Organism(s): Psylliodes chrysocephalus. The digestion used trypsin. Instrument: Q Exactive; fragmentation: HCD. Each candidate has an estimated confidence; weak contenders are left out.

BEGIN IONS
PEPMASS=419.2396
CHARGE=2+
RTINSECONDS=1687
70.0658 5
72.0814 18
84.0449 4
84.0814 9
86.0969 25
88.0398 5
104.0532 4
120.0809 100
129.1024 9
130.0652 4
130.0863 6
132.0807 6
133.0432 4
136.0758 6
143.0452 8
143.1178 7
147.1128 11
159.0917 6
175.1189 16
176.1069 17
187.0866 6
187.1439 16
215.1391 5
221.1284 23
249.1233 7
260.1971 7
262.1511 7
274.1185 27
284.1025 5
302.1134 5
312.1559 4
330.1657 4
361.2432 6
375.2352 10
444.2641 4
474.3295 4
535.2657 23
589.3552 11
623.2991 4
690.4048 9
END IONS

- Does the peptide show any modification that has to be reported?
  None.

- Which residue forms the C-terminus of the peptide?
  It is lysine (K).

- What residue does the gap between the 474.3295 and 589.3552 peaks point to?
  The gap is 115.0257, which matches aspartate (D), residue mass 115.0269.

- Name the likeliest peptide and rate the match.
  FTDITIK
Estimated probability: 99%

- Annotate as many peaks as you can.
  Imm-K-NH3	84.0814
Imm-L/I	86.0969
Imm-D	88.0398
Imm-F	120.0809
y1-H2O	129.1024
y1-NH3	130.0863
y1	147.1128
int(IT-CO)	187.1439
int(IT)	215.1391
a2	221.1284
b2	249.1233
y2	260.1971
int(TDI-H2O)	312.1559
int(TDI)	330.1657
y3	361.2432
y4	474.3295
y5	589.3552
y6	690.4048

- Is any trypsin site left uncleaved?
  It has none.

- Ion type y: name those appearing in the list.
  y1, y2, y3, y4, y5 and y6.

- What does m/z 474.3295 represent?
  At m/z 474.3295: y4, corresponding to the last 4 residues (ITIK), charge 1+.